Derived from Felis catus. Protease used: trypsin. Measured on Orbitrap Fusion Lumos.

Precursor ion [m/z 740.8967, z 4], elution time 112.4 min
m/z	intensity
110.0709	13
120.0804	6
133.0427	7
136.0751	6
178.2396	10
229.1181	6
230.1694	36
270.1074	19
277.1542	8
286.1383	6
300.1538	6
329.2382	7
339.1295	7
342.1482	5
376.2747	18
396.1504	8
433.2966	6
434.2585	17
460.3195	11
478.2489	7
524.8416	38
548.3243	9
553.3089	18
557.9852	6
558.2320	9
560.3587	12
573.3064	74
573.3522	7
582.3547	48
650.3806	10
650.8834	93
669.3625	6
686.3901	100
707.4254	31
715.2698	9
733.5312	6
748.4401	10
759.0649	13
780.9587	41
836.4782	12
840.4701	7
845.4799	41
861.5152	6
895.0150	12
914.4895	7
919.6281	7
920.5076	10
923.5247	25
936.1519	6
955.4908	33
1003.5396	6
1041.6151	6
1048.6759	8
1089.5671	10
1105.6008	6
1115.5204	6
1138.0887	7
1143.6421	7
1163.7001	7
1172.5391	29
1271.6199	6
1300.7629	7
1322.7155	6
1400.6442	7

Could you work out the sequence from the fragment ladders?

For the precursor at m/z 740.8967 in charge state 4+, the neutral mass is 2959.558 Da.

y ladder (C-terminus first), start = water + proton (19.018):
y1 376.2747: +357.2569 = K(+229.16)
y2 733.5312: +357.2565 = K(+229.16)
y? 919.6281: +186.0969 = maybe W, or S + V; order not shown
y? 1048.6759: +129.0478 = E
y? 1163.7001: +115.0242 = D
y? 1300.7629: +137.0628 = H
From the last y ion up to MH+: 1659.80 = a stretch that the mass alone does not identify

From the N-terminus, the b series, with one proton (1.007) as its origin:
b1 329.2382: +328.2309 = V with the terminal +229.16
b3 573.3064: +244.0682 = maybe D + E, or M(+15.99) + P; order not shown
b4 686.3901: +113.0837 = L/I
b6 840.4701: +154.0800 = maybe G + P; order not shown
b7 955.4908: +115.0207 = D
b8 1115.5204: +160.0296 = C(+57.02)
b9 1172.5391: +57.0187 = G
b10 1271.6199: +99.0808 = V
b11 1400.6442: +129.0243 = E

From b 1400.6442, y 1300.7629 and the neutral mass: 260.17 = maybe F + L/I; order not shown

Reading, N- to C-terminus: (tmt)-V<gap 244.0682>L<gap 154.0800>DC(cam)GVE<gap 260.17>HDE<gap 186.0969>K(tmt)K(tmt) (unresolved stretches are given as masses). L stands for leucine or isoleucine, which have the same mass.

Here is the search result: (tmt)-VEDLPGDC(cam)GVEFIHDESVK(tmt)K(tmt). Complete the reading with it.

Gap 244.0682 -> ED (244.070)
Gap 154.0800 -> PG (154.074)
Gap 260.17 -> FI (260.152)
Gap 186.0969 -> SV (186.100)
Calculated mass 2959.557 Da; observed 2959.558 Da.

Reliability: 0.99
Identified fragments: b(4) 686.3901 | y(7)++ 650.8834 | b(3) 573.3064 | y(6)++ 582.3547 | y(9)++ 780.9587 | y(10)++ 845.4799 | y(5)++ 524.8416 | tag ion 230.1694 | b(7) 955.4908 | y(8)++ 707.4254 | b(9) 1172.5391 | y(12)++ 923.5247 | int. PGD 270.1074 | y(1) 376.2747 | y(7)+++ 434.2585 | imm. H 110.0709 | y(16)+++ 759.0649 | y(10)-H2O++ 836.4782 | y(11)++ 895.0150 | y(4)++ 460.3195 | y(15)++ 1089.5671 | y(5) 1048.6759 | b(1) 329.2382 | y(7) 1300.7629 | y(16)++ 1138.0887 | b(6) 840.4701 | b(11) 1400.6442 | y(6) 1163.7001 | imm. C(cam) 133.0427 | y(4) 919.6281 | y(6)-H2O++ 573.3522 | b(8) 1115.5204 | y(13)+++ 669.3625 | imm. F 120.0804 | y(2) 733.5312 | y(13)++ 1003.5396 | b(10) 1271.6199 | int. DL 229.1181 | int. GVE 286.1383